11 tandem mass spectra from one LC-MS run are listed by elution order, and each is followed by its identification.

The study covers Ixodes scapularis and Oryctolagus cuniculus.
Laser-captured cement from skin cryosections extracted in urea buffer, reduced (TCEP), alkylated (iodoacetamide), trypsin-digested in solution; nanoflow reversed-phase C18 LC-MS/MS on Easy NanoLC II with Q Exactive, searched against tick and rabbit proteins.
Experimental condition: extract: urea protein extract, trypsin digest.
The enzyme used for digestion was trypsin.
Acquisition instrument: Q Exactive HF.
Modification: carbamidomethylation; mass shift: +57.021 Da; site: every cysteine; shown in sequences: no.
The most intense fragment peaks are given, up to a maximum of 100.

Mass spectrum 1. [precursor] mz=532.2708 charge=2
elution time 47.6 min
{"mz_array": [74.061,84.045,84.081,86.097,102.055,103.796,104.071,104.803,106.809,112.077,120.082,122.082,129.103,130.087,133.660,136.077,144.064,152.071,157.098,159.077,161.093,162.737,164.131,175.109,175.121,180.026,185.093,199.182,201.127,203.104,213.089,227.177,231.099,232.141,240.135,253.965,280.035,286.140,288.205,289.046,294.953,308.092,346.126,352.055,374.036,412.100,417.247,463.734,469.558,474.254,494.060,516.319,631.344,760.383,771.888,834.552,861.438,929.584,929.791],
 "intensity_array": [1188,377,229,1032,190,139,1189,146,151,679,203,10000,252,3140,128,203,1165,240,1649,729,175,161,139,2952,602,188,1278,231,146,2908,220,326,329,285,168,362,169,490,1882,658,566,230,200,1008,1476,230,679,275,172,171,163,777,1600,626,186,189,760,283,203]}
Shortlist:
1) TTTEDVEIR, 99%
Mods: none
Cleavages seen: 7 of 8
Organism: Ixodes scapularis
Residues whose order the peaks leave open: none
Peak assignments:
- 175.109: a2
- 203.104: b2
- 288.205: y2
- 631.344: y5
- 185.093: b2-H2O
- 74.061: a1
- 86.097: imm L/I
- 516.319: y4
- 861.438: y7
- 417.247: y3
- 760.383: y6
- 175.121: y1
- 286.140: b3-H2O
- 84.045: imm E-H2O
- 346.126: internal-TED
- 102.055: imm E

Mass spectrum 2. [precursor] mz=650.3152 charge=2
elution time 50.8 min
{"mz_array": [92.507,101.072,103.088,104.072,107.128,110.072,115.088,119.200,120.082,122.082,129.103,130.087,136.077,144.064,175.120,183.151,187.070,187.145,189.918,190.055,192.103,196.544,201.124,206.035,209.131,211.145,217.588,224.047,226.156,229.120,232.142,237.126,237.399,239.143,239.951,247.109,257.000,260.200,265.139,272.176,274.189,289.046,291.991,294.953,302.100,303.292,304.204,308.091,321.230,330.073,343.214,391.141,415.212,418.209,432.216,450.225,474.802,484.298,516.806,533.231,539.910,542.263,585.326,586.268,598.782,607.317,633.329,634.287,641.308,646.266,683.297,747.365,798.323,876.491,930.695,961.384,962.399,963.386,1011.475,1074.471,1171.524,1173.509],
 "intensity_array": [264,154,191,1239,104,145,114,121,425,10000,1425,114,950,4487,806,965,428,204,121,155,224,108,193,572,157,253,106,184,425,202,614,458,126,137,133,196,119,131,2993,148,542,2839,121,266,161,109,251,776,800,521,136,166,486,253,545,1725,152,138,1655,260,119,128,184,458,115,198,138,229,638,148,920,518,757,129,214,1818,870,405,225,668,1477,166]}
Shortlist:
1) KPIYDACYNR, 99%
Mods: only the fixed ones
Cleavages seen: 7 of 9
Organism: Ixodes scapularis
Residues whose order the peaks leave open: A6-Y8
Peak assignments:
- 961.384: y7
- 1171.524: y9
- 136.077: imm Y
- 683.297: y5
- 175.120: y1
- 321.230: b3-H2O
- 798.323: y6
- 1074.471: y8
- 641.308: prec-H2O++
- 586.268: y9++
- 226.156: b2
- 1011.475: b8
- 209.131: b2-NH3
- 484.298: b4-H2O

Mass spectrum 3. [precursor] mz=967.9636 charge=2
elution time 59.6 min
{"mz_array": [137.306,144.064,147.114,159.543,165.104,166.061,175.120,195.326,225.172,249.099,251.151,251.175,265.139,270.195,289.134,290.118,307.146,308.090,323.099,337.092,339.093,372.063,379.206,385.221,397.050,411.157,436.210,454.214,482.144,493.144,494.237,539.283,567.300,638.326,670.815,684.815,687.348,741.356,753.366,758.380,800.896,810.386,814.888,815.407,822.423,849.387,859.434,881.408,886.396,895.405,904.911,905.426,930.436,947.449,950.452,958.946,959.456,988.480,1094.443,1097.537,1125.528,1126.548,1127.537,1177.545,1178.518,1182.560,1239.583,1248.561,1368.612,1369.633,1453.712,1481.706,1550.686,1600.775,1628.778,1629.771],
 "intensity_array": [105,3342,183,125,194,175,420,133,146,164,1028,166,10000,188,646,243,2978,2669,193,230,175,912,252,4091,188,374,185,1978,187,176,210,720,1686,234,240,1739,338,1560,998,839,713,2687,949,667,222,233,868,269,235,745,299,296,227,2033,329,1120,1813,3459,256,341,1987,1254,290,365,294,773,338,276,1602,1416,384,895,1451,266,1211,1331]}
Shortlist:
1) RLDSTNATEHGGELFCK, 99%
Mods: only the fixed ones
Cleavages seen: 13 of 16
Organism: Ixodes scapularis
Residues whose order the peaks leave open: R1-L2, S4-N6
Peak assignments:
- 385.221: b3
- 988.480: b9
- 307.146: y2
- 810.386: y7
- 947.449: y8
- 1125.528: b10
- 454.214: y3
- 959.456: prec-NH3++
- 684.815: b13++
- 567.300: y4
- 1368.612: b13
- 741.356: b14++
- 1550.686: y14
- 1629.771: b15 13C
- 1628.778: b15
- 958.946: prec-H2O++
- 753.366: y6
- 814.888: b15++
- 1481.706: b14
- 859.434: b8
- 758.380: b7
- 1182.560: b11
- 289.134: y2-H2O
- 1453.712: a14
- 1177.545: y10
- 1097.537: a10
- 687.348: b6
- 1239.583: b12
- 1248.561: y11
- 881.408: y16-NH3++
- 1600.775: a15
- 290.118: y2-NH3
- 886.396: b16-NH3++
- 270.195: b2
- 147.114: y1

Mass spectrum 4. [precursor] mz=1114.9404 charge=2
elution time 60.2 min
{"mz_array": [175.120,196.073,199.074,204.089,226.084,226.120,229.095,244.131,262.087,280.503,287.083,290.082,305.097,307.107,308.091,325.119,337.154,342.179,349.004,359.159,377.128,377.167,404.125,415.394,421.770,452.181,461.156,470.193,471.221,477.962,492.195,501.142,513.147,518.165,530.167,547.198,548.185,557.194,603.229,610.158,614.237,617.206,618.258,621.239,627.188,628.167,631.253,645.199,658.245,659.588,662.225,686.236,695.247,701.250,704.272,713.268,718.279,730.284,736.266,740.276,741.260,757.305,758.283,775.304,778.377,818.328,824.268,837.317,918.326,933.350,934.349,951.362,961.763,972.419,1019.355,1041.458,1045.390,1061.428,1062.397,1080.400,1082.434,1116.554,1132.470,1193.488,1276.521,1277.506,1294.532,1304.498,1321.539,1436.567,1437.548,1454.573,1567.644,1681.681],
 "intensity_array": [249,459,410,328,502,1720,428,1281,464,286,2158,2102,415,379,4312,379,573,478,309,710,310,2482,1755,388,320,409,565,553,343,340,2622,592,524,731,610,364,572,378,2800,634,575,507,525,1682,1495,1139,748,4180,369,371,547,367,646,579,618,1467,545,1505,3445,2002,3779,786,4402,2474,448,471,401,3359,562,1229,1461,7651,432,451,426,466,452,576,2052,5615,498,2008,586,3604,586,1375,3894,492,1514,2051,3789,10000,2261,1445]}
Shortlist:
1) GSCENNICTLENTDEDKDD, 99%
Mods: only the fixed ones
Cleavages seen: 13 of 18
Organism: Ixodes scapularis
Residues whose order the peaks leave open: G1-C3, E4-N5, K17-D19
Peak assignments:
- 1454.573: y12
- 951.362: y8
- 1080.400: y9
- 758.283: b7-NH3
- 645.199: b6-NH3
- 1294.532: y11
- 1437.548: y12-NH3
- 1193.488: y10
- 736.266: y6
- 837.317: y7
- 603.229: y5-H2O
- 492.195: y4
- 377.167: y3
- 775.304: b7
- 1567.644: y13
- 287.083: b3-H2O
- 290.082: internal-CE
- 1062.397: y9-H2O
- 1436.567: y12-H2O
- 404.125: internal-CEN
- 621.239: y5
- 1681.681: y14
- 1277.506: y11-NH3
- 244.131: internal-DK
- 933.350: y8-H2O
- 757.305: b7-H2O
- 518.165: internal-CENN
- 359.159: y3-H2O
- 530.167: b5-H2O
- 1276.521: y11-H2O
- 548.185: b5
- 461.156: internal-TDED
- 918.326: b8-NH3
- 662.225: b6
- 342.179: internal-NNI
- 262.087: internal-CT
- 229.095: internal-NN
- 1019.355: b9-NH3
- 305.097: b3
- 471.221: internal-ENNI

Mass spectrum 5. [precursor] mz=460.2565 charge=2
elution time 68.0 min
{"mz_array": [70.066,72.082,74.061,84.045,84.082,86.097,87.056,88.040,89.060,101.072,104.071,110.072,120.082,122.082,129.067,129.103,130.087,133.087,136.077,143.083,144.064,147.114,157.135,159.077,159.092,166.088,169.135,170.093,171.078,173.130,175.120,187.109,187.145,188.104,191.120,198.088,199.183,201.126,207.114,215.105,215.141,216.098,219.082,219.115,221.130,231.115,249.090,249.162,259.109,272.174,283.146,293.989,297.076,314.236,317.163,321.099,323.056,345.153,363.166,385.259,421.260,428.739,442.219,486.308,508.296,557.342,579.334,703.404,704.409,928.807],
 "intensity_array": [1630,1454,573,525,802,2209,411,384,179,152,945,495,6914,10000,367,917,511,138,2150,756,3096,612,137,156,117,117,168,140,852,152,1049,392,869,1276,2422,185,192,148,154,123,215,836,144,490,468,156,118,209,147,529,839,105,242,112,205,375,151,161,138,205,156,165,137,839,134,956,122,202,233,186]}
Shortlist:
1) NTFATLPR, 99%
Mods: none
Cleavages seen: 6 of 7
Organism: Ixodes scapularis
Residues whose order the peaks leave open: N1-T2
Peak assignments:
- 120.082: imm F
- 86.097: imm L/I
- 70.066: imm P
- 188.104: a2
- 175.120: y1
- 557.342: y5
- 486.308: y4
- 216.098: b2
- 74.061: imm T
- 272.174: y2
- 87.056: a1
- 704.409: y6
- 385.259: y3
- 198.088: b2-H2O
- 345.153: b3-H2O
- 363.166: b3

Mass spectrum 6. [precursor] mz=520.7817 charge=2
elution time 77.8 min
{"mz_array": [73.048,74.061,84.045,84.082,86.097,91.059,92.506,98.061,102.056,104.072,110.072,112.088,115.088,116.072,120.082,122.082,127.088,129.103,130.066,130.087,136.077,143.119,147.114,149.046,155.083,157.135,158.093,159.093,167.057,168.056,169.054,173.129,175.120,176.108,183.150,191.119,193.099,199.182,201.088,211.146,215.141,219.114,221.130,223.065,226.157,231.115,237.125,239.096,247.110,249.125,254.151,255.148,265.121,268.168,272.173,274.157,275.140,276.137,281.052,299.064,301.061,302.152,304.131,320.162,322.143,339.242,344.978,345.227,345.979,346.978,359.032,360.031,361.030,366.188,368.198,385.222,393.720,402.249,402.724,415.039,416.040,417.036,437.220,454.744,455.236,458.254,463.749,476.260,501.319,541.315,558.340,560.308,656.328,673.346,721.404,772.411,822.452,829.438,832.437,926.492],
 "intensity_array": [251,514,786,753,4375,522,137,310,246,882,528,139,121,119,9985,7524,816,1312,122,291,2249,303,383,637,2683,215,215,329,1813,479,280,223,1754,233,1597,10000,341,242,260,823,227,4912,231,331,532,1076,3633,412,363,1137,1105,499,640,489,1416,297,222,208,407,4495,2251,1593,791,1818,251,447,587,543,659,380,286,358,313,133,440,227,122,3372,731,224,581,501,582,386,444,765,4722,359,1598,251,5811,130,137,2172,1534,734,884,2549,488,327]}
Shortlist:
1) AFTYGVGGLR, 99%
Mods: none
Cleavages seen: 7 of 9
Organism: Ixodes scapularis
Residues whose order the peaks leave open: A1-F2, G8-L9
Peak assignments:
- 191.119: a2
- 120.082: imm F
- 558.340: y6
- 219.114: b2
- 86.097: imm L/I
- 237.125: internal-TY-CO
- 402.249: y4
- 136.077: imm Y
- 320.162: b3
- 175.120: y1
- 501.319: y5
- 302.152: b3-H2O
- 721.404: y7
- 249.125: internal-FT
- 231.115: internal-FT-H2O
- 822.452: y8
- 304.131: internal-TYG-H2O
- 402.724: y8-H2O++
- 265.121: internal-TY
- 345.227: y3
- 74.061: imm T
- 247.110: internal-TY-H2O
- 476.260: y9-H2O++
- 322.143: internal-TYG
- 541.315: y6-NH3
- 221.130: internal-FT-CO
- 385.222: y4-NH3
- 158.093: y1-NH3
- 112.088: imm R-NH3
Probable second peptide in the scan: LPGVNTWPR (2+, m/z 520.29): b2 211.146, b3 268.168, y2 272.173, y3 458.254, y5 673.346, y6 772.411, y7 829.438, y8 926.492

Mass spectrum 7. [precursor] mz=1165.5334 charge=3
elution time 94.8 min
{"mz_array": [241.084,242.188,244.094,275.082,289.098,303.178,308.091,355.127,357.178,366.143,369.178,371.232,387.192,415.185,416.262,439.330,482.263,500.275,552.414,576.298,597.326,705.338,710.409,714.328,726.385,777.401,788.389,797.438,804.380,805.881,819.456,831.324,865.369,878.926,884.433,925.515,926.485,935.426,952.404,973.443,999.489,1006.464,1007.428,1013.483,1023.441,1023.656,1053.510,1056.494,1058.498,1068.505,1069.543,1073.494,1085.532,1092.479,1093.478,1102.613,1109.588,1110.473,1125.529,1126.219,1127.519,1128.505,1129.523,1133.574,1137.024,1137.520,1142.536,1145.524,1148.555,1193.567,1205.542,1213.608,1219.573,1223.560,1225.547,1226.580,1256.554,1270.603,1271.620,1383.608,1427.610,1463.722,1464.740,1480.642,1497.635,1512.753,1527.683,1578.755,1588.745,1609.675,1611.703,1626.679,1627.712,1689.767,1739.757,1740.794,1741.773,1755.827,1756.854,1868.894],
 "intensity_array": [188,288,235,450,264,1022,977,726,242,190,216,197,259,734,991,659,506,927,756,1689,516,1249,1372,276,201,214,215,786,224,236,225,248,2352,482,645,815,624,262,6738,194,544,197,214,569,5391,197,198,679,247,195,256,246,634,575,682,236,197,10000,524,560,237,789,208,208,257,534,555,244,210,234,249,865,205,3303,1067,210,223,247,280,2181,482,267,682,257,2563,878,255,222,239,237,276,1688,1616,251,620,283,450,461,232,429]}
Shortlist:
1) LKEEPLSQCQGIEDQLENCLSASCECLQR, 99%
Mods: only the fixed ones
Cleavages seen: 24 of 28
Organism: Ixodes scapularis
Residues whose order the peaks leave open: L1-K2, I12-E13, D14-Q15, Q28-R29
Peak assignments:
- 1110.473: y9
- 952.404: y7
- 1023.441: y8
- 1223.560: y10
- 1497.635: y12
- 865.369: y6
- 1383.608: y11
- 576.298: y4
- 1626.679: y13
- 710.409: b6
- 705.338: y5
- 303.178: y2
- 416.262: y3
- 500.275: b4
- 1512.753: b13
- 1213.608: b10
- 925.515: b8
- 797.438: b7
- 415.185: internal-GIED
- 1093.478: y9-H2O 13C
- 1056.494: b18++
- 1085.532: b9
- 1739.757: y14
- 1092.479: y9-H2O
- 999.489: b17++
- 597.326: b5
- 482.263: b4-H2O
- 1755.827: b15
- 275.082: internal-NC
- 1868.894: b16
- 242.188: b2
- 714.328: internal-PLSQCQ
- 289.098: internal-QC
- 387.192: internal-KEE
- 1205.542: y20++
- 1270.603: b11
- 357.178: internal-DQL
- 1609.675: y13-NH3
- 1127.519: b19-H2O++
- 805.881: b14-NH3++
- 244.094: internal-DQ
- 369.178: internal-KEE-H2O
- 371.232: b3
- 1068.505: b9-NH3

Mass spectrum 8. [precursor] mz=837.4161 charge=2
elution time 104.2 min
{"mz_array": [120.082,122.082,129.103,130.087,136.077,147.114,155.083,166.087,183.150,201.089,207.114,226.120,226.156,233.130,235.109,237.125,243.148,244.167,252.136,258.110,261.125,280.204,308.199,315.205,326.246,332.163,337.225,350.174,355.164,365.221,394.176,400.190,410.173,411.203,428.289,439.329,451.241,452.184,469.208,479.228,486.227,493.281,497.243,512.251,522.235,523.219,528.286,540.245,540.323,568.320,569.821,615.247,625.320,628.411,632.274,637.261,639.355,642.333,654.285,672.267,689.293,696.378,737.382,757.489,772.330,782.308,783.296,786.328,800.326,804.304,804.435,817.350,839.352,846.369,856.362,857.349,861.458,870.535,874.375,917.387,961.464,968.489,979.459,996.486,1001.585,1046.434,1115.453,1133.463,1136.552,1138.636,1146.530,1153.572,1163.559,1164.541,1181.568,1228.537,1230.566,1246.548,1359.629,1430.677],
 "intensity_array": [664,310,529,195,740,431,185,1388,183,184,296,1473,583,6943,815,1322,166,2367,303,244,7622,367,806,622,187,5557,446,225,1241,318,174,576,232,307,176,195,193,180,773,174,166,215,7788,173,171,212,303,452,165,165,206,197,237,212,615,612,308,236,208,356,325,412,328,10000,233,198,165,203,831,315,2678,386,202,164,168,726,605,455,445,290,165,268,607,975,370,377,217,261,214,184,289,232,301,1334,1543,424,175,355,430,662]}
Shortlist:
1) AEGYDHMLESLLAPK, 90%
Mods: none
Cleavages seen: 12 of 14
Organism: Ixodes scapularis
Residues whose order the peaks leave open: A1-E2, Y4-D5
Peak assignments:
- 244.167: y2
- 136.077: imm Y
- 1430.677: b13
- 315.205: y3
- 226.156: y2-H2O
- 129.103: y1-H2O
- 870.535: y8
- 147.114: y1
- 1359.629: b12
- 1228.537: b11-H2O
- 1046.434: b9
- 1001.585: y9
- 1246.548: b11
- 737.382: y13++
- 804.304: b7
- 917.387: b8
- 1133.463: b10
- 258.110: b3
- 1115.453: b10-H2O
- 628.411: y6
- 569.821: y10++
- 130.087: y1-NH3
- 1138.636: y10
- 201.089: b2
- 428.289: y4

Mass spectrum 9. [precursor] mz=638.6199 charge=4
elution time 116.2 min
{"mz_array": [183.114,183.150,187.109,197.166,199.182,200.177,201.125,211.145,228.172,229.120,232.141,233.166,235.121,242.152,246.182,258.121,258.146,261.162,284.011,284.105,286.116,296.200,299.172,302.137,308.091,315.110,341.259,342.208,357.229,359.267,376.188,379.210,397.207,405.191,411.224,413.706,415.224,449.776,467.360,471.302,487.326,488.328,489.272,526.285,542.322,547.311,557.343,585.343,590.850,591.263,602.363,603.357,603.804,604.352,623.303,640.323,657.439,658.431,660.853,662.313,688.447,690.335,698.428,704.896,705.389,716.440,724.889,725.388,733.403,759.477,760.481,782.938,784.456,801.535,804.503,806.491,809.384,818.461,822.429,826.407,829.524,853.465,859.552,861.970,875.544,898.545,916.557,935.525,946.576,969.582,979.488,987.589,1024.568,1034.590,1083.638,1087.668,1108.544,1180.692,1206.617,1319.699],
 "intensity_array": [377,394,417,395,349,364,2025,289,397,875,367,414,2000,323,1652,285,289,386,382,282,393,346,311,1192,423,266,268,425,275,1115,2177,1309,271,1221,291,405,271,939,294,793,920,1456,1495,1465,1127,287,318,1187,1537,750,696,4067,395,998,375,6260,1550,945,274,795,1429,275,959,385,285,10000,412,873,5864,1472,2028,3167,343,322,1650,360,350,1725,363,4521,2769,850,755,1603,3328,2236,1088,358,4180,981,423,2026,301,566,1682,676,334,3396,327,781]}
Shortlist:
1) KVFLDLLSAVGNNPHAAFGLQLVK, 99%
Mods: none
Cleavages seen: 18 of 23
Residues whose order the peaks leave open: K1-V2, F3-L4, G19-L20, V23-K24
Peak assignments:
- 716.440: b6
- 733.403: y14++
- 946.576: y9
- 603.357: b5
- 1180.692: y11
- 875.544: y8
- 782.938: y15++
- 829.524: b7
- 898.545: b8-H2O
- 376.188: internal-FLD
- 987.589: b9
- 201.125: internal-LS
- 235.121: internal-PH
- 818.461: y16++
- 1083.638: y10
- 246.182: y2
- 804.503: y7
- 861.970: y17++
- 657.439: y6
- 590.850: y11++
- 489.272: y14+++
- 488.328: b4
- 688.447: a6
- 585.343: b5-H2O
- 542.322: y10++
- 359.267: y3
- 916.557: b8
- 969.582: b9-H2O
- 698.428: b6-H2O
- 449.776: b8-H2O++
- 487.326: y4
- 229.120: internal-LD
- 853.465: y17-NH3++
- 471.302: b4-NH3
- 233.166: internal-FL-CO
- 724.889: y14-NH3++
- 228.172: b2
- 286.116: internal-GNN
- 261.162: internal-FL
- 704.896: y13++
- 183.114: internal-LS-H2O
- 200.177: a2
- 242.152: internal-LQ
- 299.172: internal-GLQ
- 1024.568: b20-NH3++
- 211.145: b2-NH3
- 258.146: internal-SAV
- 357.229: b3-H2O
- 341.259: y3-H2O

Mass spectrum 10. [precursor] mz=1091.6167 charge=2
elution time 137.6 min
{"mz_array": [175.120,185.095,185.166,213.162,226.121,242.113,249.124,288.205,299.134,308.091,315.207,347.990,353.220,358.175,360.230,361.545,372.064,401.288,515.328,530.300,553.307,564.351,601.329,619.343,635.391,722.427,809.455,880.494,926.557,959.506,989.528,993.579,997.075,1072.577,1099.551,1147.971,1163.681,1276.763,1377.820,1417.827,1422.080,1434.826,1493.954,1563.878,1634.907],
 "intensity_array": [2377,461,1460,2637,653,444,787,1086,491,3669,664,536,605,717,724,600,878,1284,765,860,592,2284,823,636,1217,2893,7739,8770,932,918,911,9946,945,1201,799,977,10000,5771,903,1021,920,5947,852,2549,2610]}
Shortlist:
1) LVFTSAEGTLAVLASSAYLLR, 99%
Mods: none
Cleavages seen: 17 of 20
Residues whose order the peaks leave open: L1-V2, T4-S5, A11-V12
Peak assignments:
- 1163.681: y11
- 993.579: y9
- 880.494: y8
- 809.455: y7
- 1434.826: y14
- 1276.763: y12
- 722.427: y6
- 213.162: b2
- 1634.907: y16
- 1563.878: y15
- 175.120: y1
- 564.351: y4
- 185.166: a2
- 401.288: y3
- 635.391: y5
- 1072.577: b11-H2O
- 288.205: y2
- 1417.827: y14-NH3
- 1377.820: y13
- 530.300: b5-H2O
- 601.329: b6-H2O
- 249.124: internal-FT
- 360.230: b3
- 619.343: b6

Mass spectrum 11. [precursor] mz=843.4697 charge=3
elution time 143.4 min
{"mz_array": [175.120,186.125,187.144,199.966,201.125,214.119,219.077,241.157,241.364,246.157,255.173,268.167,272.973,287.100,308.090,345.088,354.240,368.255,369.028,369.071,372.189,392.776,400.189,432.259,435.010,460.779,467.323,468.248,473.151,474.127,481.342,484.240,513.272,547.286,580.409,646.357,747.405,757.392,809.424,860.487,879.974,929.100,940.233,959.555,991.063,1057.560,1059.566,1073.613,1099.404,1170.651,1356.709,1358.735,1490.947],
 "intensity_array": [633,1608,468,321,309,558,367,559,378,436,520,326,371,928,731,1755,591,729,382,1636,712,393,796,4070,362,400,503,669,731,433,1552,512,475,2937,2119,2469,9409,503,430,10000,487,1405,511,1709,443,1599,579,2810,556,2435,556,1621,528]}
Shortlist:
1) GDNLLSSLKEIWVNVLTVDSVAR, 99%
Mods: none
Cleavages seen: 15 of 22
Organism: Ixodes scapularis
Residues whose order the peaks leave open: G1-N3, S6-E10, S20-V21
Peak assignments:
- 860.487: y8
- 747.405: y7
- 432.259: y4
- 547.286: y5
- 1073.613: y10
- 646.357: y6
- 1170.651: b11
- 959.555: y9
- 1358.735: y12
- 186.125: internal-VN-CO
- 1057.560: b10
- 287.100: b3
- 400.189: b4
- 372.189: a4
- 175.120: y1
- 214.119: internal-VN
- 1356.709: b12
- 513.272: b5
- 246.157: y2
- 201.125: internal-LS